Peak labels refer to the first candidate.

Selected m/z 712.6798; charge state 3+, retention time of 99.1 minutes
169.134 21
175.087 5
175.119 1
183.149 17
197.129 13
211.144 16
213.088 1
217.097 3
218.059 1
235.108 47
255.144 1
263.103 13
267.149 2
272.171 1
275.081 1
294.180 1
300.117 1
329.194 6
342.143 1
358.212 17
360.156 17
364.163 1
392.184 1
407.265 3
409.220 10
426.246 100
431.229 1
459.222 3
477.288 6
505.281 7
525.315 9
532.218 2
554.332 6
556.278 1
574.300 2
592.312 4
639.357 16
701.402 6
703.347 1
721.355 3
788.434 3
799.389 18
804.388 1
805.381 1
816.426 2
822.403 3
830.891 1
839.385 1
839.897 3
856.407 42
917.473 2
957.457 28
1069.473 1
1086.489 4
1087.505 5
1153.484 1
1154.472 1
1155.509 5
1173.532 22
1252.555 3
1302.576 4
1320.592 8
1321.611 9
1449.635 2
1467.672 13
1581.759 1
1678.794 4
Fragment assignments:
  175.119 y1
  272.171 y2
  329.194 y3
  426.246 y4
  525.315 y5
  639.357 y6
  799.389 y7
  856.407 y8
  957.457 y9
  1173.532 y11
  1320.592 y12
  1467.672 y13
  263.103 b2
  360.156 b3
  459.222 b4
  556.278 b5
  816.426 b7
  255.144 y2-NH3
  409.220 y4-NH3
  839.385 y8-NH3
  1069.473 y10-NH3
  830.891 y15-NH3++
  342.143 b3-H2O
  235.108 a2
  431.229 a4
  788.434 a7
  169.134 int PV-CO
  183.149 int PI-CO
  197.129 int PV
  211.144 int PI
  218.059 int GC[Carbamidomethyl]
  275.081 int C[Carbamidomethyl]N
  294.180 int PVP
  358.212 int PIF
  407.265 int PVPI
  505.281 int PIFF
  554.332 int PVPIF
  592.312 int PIFFS
  701.402 int PVPIFF
  721.355 int PIFFSE
Proposed sequence: DFPVPIFFSETGC[Carbamidomethyl]NVPGPR
Estimated confidence: firm
Molecular formula: C98H142N24O28S
Calculated mass: 2135.0146 Da
Error: +1.4 ppm
Share of listed intensity explained: 87%
Bond coverage: 16 of 18
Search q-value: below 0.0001
From protein: 1,3-beta-glucanosyltransferase (SMACR_04192, A0A8S8ZG57)
Location: 237-255

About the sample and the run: Origin (species): Sordaria macrospora. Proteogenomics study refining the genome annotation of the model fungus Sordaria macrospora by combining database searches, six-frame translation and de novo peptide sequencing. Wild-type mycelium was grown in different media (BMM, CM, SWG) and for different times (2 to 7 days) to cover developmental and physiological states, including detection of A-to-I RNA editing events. Sample details: strain: R19027 (wild type); genotype: wild type; genome: PRJNA391581; material: mycelium; time: 7 days; medium: BMM liquid medium; method: trypsin digestion, pH 8. The protease here was trypsin.